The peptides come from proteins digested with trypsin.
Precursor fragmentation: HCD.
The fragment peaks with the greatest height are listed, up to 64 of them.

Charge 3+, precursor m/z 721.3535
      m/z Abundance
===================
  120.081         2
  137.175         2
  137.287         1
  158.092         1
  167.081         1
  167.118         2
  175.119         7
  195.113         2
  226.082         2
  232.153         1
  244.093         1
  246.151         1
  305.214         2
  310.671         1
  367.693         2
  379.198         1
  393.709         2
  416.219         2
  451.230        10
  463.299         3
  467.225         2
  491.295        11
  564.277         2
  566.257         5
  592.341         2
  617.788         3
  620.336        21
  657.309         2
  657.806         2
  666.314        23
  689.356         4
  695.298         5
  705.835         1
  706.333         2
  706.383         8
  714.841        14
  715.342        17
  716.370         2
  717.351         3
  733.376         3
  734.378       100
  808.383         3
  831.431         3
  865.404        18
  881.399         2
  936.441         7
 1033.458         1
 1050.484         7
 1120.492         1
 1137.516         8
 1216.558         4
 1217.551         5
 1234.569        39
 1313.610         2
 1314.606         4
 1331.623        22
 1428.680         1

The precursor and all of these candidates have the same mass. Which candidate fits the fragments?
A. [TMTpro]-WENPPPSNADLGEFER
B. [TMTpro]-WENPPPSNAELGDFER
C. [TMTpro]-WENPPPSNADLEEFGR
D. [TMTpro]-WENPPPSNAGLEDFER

D ([TMTpro]-WENPPPSNAGLEDFER).

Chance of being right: 0.99
Fragment matches: 120.081 imm F, 158.092 y1-NH3, 167.118 internal-PP-CO, 175.119 y1, 195.113 internal-PP, 226.082 internal-EN-H2O, 244.093 internal-EN, 305.214 whole tag, 379.198 internal-PPPS, 451.230 y3, 463.299 a1, 467.225 internal-PPSNA, 491.295 b1, 564.277 internal-PPPSNA, 566.257 y4, 592.341 a2, 617.788 y11++, 620.336 b2, 657.309 y12-H2O++, 657.806 y12-NH3++, 666.314 y12++, 695.298 y5, 705.835 y13-H2O++, 706.333 y13-NH3++, 706.383 a3, 714.841 y13++, 715.342 y13++ isotope, 716.370 b3-H2O, 717.351 b3-NH3, 734.378 b3, 808.383 y6, 831.431 b4, 865.404 y7, 936.441 y8, 1033.458 y9-NH3, 1050.484 y9, 1120.492 y10-NH3, 1137.516 y10, 1216.558 y11-H2O, 1217.551 y11-NH3, 1234.569 y11, 1313.610 y12-H2O, 1314.606 y12-NH3, 1331.623 y12, 1428.680 y13